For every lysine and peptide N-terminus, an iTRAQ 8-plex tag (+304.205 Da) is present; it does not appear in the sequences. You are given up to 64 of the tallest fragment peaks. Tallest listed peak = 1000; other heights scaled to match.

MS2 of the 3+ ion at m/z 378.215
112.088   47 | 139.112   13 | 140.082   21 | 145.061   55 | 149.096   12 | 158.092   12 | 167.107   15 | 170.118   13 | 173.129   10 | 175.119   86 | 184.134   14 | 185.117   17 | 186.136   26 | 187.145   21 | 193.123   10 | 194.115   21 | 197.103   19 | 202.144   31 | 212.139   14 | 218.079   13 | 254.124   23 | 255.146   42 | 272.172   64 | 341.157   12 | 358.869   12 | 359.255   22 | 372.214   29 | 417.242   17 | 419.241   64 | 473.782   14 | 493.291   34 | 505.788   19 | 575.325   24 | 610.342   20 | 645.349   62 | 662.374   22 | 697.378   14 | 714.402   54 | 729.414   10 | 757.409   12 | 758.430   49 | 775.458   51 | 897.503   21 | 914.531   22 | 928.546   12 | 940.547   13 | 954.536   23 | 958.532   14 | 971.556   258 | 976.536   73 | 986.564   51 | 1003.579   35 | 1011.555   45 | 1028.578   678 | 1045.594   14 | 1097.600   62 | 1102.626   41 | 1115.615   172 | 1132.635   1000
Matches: unidentified

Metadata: The sample analysed here came from Homo sapiens. Proteins were digested with trypsin. Instrument for these spectra: Q Exactive. Fragments with a clear isotope pattern were recalculated as singly charged ions.